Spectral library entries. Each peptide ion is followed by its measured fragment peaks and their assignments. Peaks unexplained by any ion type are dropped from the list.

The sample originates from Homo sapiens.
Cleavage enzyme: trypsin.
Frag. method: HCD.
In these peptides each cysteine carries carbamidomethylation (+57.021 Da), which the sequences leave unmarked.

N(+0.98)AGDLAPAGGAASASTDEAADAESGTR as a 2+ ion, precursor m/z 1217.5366
159.077	10	a2
169.097	9	int AP
187.072	9	b2
283.140	13	int PAGG
286.139	17	int GDL
300.154	14	int DLA
341.110	14	b4-H2O
354.177	21	int PAGGA
357.178	14	int AGDL
359.119	41	b4
420.220	29	y4
425.215	26	int PAGGAA
444.209	18	a5
472.206	26	b5
515.245	22	a6
525.232	10	b6-H2O
543.241	19	b6
549.264	10	y5
620.300	84	y6
735.327	19	y7
806.368	11	y8
877.401	20	y9
946.418	30	y21++
1006.445	35	y10
1121.474	22	y11
1222.515	17	y12
1309.548	43	y13
1380.587	29	y14
1467.621	51	y15
1538.655	32	y16
1609.692	13	y17
1666.713	17	y18
1723.743	30	y19
1794.772	13	y20
1891.826	100	y21
Confidence in the match: 99%

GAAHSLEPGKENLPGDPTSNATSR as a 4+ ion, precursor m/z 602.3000
110.072	11	immonium H
171.113	15	int PT-CO
173.092	7	int AT
175.119	13	y1
199.108	7	int PT
262.151	9	y2
270.108	67	int PGD
283.176	7	int PGK
309.167	13	a4
337.161	18	b4
363.199	31	y3
408.700	8	y8-NH3++
417.209	57	y8++
424.191	15	b5
434.236	32	y4
467.225	7	int HSLE
509.284	6	a6
519.270	12	b6-H2O
530.266	6	y5-H2O
531.252	9	y5-NH3
537.281	21	b6
542.753	19	y11-H2O++
548.278	48	y5
596.293	11	b12++
597.794	10	p-H2O++++
598.044	9	p-NH3++++
617.302	6	y6-H2O
618.282	11	y6-NH3
635.311	96	y6
638.328	9	a7
639.344	72	int PGKENL
643.828	7	b13-H2O++
644.325	11	b13-NH3++
648.311	21	b7-H2O
652.833	35	b13++
666.321	100	b7
736.358	42	y7
778.379	9	b16-H2O++
787.386	50	b16++
802.380	14	b9-H2O
815.399	28	y8-H2O
816.390	10	y8-NH3
820.396	8	b9
833.410	48	y8
1084.496	7	y11-H2O
1304.665	10	b13
Confidence in the match: 99%

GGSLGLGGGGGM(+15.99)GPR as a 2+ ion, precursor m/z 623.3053
143.118	4	int LG-CO
171.113	4	int LG
184.071	5	b3-H2O
202.082	12	b3
240.135	5	int GSL-H2O
258.145	3	int GSL
287.171	10	a4
297.156	8	b4-H2O
315.165	3	b4
329.193	3	y3
344.193	8	a5
354.177	14	b5-H2O
372.187	10	b5
457.277	11	a6
467.261	13	b6-H2O
485.270	4	b6
524.283	4	b7-H2O
526.274	3	y6-CH4SO
583.294	7	y7-CH4SO
590.272	5	y6
614.298	4	p-H2O++
640.317	20	y8-CH4SO
647.294	11	y7
697.337	75	y9-CH4SO
704.314	27	y8
761.336	100	y9
810.421	16	y10-CH4SO
867.442	42	y11-CH4SO
874.419	19	y10
931.442	43	y11
Confidence in the match: 99%

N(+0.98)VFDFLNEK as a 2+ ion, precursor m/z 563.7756
120.081	15	immonium F
187.108	63	a2
215.103	24	b2
235.108	2	int FD-CO
263.103	7	int FD
276.156	2	y2
362.172	2	b3
373.173	2	y3-NH3
390.199	9	y3
410.171	3	int FDF
456.728	12	y7++
477.201	2	b4
503.283	8	y4
650.351	22	y5
765.379	33	y6
894.435	2	y7-H2O
895.430	3	y7-NH3
912.448	100	y7
Confidence in the match: 99%

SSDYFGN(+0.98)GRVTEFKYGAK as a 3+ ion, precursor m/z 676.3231
101.072	15	int GA-CO
102.056	14	immonium E
120.081	45	immonium F
129.066	14	int GA
129.102	62	y1-H2O
130.086	7	y1-NH3
136.076	71	immonium Y
147.077	35	a2
147.113	26	y1
157.061	12	b2-H2O
175.072	19	b2
201.124	5	y2-NH3
272.088	42	b3-H2O
275.172	14	y3
290.099	48	b3
420.223	6	y4-H2O
438.235	17	y4
628.344	56	y11++
670.315	5	p-H2O+++
685.857	18	y12++
705.363	5	y13-H2O++
713.397	6	y6
714.368	100	y13++
778.894	5	y14-H2O++
787.902	72	y14++
860.429	5	y15-H2O++
869.433	47	y15++
926.948	36	y16++
Confidence in the match: 99%

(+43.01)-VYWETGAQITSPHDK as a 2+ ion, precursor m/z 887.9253
136.076	77	immonium Y
143.082	12	b1
147.113	6	y1
159.092	93	immonium W
235.119	16	int PH
253.093	7	int HD
262.140	12	y2
288.134	8	b2-H2O
306.145	49	b2
316.129	20	int WE
322.155	27	int YW-CO
350.150	41	int YW
358.173	8	int TGAQ
399.199	26	y3
417.176	7	int WET
464.230	8	a3
478.240	10	y4-H2O
479.192	19	int YWE
492.224	17	b3
496.251	100	y4
583.283	31	y5
621.266	8	b4
684.331	41	y6
761.326	5	b6-H2O
797.415	21	y7
908.448	11	y8-NH3
925.476	16	y8
996.513	15	y9
1053.532	54	y10
1136.568	5	y11-H2O
1154.581	59	y11
1265.613	14	y12-H2O
1283.623	43	y12
1469.700	21	y13
Confidence in the match: 99%